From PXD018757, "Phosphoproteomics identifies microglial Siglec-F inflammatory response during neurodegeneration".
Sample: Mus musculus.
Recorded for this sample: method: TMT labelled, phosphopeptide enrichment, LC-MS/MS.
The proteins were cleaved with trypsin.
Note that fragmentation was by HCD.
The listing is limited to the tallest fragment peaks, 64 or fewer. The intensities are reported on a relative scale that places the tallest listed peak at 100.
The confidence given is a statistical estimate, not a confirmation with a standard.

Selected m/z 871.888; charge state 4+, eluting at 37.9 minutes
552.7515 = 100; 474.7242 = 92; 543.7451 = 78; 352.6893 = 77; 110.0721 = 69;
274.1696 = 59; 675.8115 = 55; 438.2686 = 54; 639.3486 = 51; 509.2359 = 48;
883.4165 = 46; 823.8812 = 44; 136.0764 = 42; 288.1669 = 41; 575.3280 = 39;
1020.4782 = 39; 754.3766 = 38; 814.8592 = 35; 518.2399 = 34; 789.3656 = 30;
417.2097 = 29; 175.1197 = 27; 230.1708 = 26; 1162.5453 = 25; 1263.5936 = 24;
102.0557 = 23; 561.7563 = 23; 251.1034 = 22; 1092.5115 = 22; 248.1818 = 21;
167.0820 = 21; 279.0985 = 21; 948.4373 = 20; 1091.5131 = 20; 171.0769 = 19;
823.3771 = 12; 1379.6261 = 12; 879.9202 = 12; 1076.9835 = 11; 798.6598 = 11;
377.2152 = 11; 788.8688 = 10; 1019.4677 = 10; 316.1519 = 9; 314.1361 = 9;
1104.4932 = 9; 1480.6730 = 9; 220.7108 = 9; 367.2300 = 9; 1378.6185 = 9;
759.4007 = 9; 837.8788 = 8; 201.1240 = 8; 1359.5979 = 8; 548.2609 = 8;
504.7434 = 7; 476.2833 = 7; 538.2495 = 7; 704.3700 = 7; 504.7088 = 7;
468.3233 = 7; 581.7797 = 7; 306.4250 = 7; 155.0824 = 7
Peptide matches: {"[+229.1629]-HAHEEDSSIDYDLS[+79.9663]PTDTAAHEDYVTTR": "80%", "[+229.1629]-HAHEEDSSIDYDLSPT[+79.9663]DTAAHEDYVTTR": "15%"}
Taxon: Mus musculus
Observed mass: 3483.523 Da
What each peak is under the best match: y1 at 175.12, y3 at 377.22, y4 at 476.28, y5 at 639.35, y6 at 754.38, y7 at 883.42, y8 at 1020.48, y9 at 1091.51, y10 at 1162.55, y10^2 at 581.78, y11 at 1263.59, y12 at 1378.62, y14^2 at 788.87, b1 at 367.23, b2 at 438.27, b3 at 575.33, b3^2 at 288.17, b4 at 704.37, b4^2 at 352.69, b5^2 at 417.21, b6 at 948.44, b6^2 at 474.72, b7^2 at 518.24, b8^2 at 561.76, b10^2 at 675.81, b12^2 at 814.86, y15-98^2 at 823.38, y16-98^2 at 879.92, b7-18^2 at 509.24, b8-18 at 1104.49, b8-18^2 at 552.75, SI internal at 201.12, DY-28 internal at 251.10, DY internal at 279.10, PTD internal at 314.14, SID internal at 316.15, immonium E at 102.06, immonium H at 110.07, immonium Y at 136.08, whole tag at 230.17, y9+i at 1092.51, y12+i at 1379.63